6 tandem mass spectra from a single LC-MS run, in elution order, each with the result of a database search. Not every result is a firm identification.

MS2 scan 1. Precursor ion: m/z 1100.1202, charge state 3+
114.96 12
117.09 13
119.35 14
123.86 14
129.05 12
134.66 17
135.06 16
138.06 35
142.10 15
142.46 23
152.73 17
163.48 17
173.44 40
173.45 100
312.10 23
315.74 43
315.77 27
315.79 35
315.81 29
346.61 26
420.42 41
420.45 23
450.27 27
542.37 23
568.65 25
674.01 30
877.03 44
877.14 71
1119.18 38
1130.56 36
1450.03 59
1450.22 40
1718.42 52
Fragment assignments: -
Interpretation: unassigned

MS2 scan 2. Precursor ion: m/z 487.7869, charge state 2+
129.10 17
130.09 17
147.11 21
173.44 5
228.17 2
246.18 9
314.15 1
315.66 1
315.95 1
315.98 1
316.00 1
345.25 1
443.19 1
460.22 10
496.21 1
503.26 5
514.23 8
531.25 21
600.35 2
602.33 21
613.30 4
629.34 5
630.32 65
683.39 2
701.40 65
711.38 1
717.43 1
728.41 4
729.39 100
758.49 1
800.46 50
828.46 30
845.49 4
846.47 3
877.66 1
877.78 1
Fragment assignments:
147.11,y1
246.18,y2
345.25,y3
717.43,y6
846.47,y7
531.25,b4
630.32,b5
315.66,b5 2+
729.39,b6
828.46,b7
129.10,y1-H2O
130.09,y1-NH3
228.17,y2-H2O
514.23,b4-NH3
613.30,b5-NH3
711.38,b6-H2O
503.26,a4
602.33,a5
701.40,a6
800.46,a7
Interpretation: KESWVVVK
Estimated confidence: 0.95
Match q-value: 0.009
Protein: RUS family member 1 (RUSF1, Q96GQ5)

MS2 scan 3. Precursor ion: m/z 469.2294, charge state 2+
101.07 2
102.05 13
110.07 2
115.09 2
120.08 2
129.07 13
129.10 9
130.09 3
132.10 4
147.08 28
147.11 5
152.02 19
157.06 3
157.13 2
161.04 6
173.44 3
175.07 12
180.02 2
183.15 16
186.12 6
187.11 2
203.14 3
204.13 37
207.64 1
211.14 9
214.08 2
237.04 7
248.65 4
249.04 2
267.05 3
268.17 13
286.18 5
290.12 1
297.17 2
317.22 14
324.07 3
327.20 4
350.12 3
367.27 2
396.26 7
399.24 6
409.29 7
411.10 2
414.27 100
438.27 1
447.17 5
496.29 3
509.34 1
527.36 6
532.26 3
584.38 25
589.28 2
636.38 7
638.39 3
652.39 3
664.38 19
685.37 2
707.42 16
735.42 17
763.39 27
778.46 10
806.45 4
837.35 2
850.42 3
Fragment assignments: -
Interpretation: no reliable match

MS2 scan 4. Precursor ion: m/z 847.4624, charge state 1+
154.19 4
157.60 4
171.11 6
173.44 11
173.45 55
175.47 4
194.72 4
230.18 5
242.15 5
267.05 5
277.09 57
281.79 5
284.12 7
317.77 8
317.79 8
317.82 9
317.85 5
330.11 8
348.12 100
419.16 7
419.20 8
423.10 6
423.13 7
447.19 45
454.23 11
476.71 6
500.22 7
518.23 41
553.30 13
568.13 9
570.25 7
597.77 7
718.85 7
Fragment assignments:
277.09,b2
348.12,b3
447.19,b4
518.23,b5
284.12,b3-CH4SO
454.23,b5-CH4SO
500.22,b5-H2O
553.30,b6-CH4SO
419.20,a4
171.11,int. AV
242.15,int. AVA
Interpretation: M(ox)EAVAVLV
Estimated confidence: 0.85
Not ruled out: something else, 0.15
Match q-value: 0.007
Protein: Monocarboxylate transporter 4 (SLC16A3, O15427)

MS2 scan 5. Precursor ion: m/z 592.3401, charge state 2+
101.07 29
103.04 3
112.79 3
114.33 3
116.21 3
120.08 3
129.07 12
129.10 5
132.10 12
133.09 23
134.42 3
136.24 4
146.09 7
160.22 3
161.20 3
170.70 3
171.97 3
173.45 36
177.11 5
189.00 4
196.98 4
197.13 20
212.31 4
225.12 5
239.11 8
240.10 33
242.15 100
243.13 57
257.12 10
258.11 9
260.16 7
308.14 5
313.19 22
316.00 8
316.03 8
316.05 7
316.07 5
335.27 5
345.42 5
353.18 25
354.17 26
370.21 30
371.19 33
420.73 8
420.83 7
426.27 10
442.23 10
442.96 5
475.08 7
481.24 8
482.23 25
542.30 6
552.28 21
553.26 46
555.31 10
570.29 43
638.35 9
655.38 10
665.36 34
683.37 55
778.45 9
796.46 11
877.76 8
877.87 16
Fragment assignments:
132.10,y1
260.16,y2
258.11,b2
371.19,b3
570.29,b5
683.37,b6
796.46,b7
242.15,y2-H2O
243.13,y2-NH3
370.21,y3-H2O
240.10,b2-H2O
353.18,b3-H2O
354.17,b3-NH3
481.24,b4-H2O
482.23,b4-NH3
552.28,b5-H2O
553.26,b5-NH3
665.36,b6-H2O
778.45,b7-H2O
101.07,a1
542.30,a5
655.38,a6
257.12,int. QQ
313.19,int. LQA
426.27,int. LQAL
442.23,int. ELQA
Interpretation: QELQALIQQL
Estimated confidence: 0.99
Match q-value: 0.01
Protein: Golgin subfamily A member 1 (GOLGA1, Q92805)

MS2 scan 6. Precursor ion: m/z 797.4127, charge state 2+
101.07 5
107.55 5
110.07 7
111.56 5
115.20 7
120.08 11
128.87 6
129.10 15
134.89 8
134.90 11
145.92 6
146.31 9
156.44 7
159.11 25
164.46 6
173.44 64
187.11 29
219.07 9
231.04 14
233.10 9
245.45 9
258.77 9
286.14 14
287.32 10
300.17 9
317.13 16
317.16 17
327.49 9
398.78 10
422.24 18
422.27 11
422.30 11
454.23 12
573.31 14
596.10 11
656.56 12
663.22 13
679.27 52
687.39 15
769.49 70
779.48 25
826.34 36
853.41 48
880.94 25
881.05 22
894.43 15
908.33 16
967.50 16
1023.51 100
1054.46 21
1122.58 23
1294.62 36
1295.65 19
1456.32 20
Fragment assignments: -
Interpretation: not identified

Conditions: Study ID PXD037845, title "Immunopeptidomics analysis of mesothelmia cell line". Species of origin: Homo sapiens. A protease was not used on the sample before the peptides were measured. Instrument for these spectra: Orbitrap Fusion.